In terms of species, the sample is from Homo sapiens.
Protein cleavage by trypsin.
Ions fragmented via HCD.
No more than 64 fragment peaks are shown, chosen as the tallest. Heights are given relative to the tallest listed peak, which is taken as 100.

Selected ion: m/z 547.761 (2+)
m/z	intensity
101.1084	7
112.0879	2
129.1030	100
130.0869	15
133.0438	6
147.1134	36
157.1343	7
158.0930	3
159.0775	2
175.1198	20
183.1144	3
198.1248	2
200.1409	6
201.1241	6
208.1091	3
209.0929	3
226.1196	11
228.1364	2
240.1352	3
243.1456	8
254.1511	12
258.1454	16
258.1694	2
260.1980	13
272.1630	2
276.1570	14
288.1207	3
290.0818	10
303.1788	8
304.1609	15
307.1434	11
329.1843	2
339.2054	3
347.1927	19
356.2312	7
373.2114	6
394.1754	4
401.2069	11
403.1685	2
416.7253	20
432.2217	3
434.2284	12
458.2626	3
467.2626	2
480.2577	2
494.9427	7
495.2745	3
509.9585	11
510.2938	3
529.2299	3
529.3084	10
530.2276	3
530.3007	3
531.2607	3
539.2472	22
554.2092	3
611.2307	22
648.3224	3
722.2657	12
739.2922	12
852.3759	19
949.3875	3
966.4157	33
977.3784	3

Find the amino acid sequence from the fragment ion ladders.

With m/z 547.761 and charge 2+, the precursor has a neutral mass of 1093.507 Da.

y ions read from the C-terminal end; the starting point is water plus a proton (19.018):
y1 147.1134: +128.0956 = K
y2 307.1434: +160.0300 = C(+57.02)
y3 394.1754: +87.0320 = S
y4 554.2092: +160.0338 = C(+57.02)
y5 611.2307: +57.0215 = G
y6 739.2922: +128.0615 = Q
y7 852.3759: +113.0837 = L/I
y8 966.4157: +114.0398 = N
Intact peptide (MH+) less the final y ion: 128.10 = K

b series read N-terminus first; origin at a proton (1.007):
b2 243.1456: +242.1383 = a mass that would fit E + L/I, or K + N
b3 356.2312: +113.0856 = L/I

The spectrum is assigned to KNIQGC[+57.0215]SC[+57.0215]K, calculated mass 1093.501 Da. The ladders do not distinguish L from I.

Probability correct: 99%
Matched peaks:
101.1084,a1
129.1030,y1-H2O
130.0869,y1-NH3
133.0438,imm. C(cam)
147.1134,y1
226.1196,b2-NH3
243.1456,b2
307.1434,y2
339.2054,b3-NH3
356.2312,b3
394.1754,y3
467.2626,b4-NH3
539.2472,precursor-NH3 2+
554.2092,y4
611.2307,y5
722.2657,y6-NH3
739.2922,y6
852.3759,y7
949.3875,y8-NH3
966.4157,y8